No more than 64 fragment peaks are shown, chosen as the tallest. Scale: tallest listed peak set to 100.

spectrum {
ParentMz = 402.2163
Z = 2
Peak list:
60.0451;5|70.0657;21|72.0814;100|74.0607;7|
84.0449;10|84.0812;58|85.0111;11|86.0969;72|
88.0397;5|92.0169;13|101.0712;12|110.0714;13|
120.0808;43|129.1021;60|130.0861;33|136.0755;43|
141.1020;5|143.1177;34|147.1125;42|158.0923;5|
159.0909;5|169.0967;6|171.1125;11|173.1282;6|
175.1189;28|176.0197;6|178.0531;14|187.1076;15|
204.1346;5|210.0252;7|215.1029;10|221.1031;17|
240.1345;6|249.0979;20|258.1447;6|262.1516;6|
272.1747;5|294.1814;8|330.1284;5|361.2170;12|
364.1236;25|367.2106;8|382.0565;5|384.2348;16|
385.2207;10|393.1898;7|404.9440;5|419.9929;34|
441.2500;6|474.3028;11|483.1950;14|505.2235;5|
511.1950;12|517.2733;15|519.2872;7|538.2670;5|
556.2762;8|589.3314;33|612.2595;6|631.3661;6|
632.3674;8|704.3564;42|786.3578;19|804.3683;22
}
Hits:
  VDDLVSR (99%)
Mods: none | Molecular formula: C33H58N10O13 | Monoisotopic mass: 802.4185 Da | Backbone bonds with an ion: 6 of 6 | Order not shown by the fragments: none
Annotation: {"immonium V": 72.0814, "immonium L/I": 86.0969, "y6": 704.3564, "y5": 589.3314, "y1": 175.1189, "a2": 187.1076, "y3": 361.2170, "y4": 474.3028, "b2": 215.1029, "y2": 262.1516, "b3": 330.1284, "y1-NH3": 158.0923, "immonium D": 88.0397, "immonium S": 60.0451}

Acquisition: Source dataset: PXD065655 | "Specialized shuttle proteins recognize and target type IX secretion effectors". The sample derives from Flavobacterium johnsoniae. Proteolytic enzyme: trypsin. Spectra were acquired on Q Exactive Plus. The software merged each recognised isotope cluster into one peak at charge 1.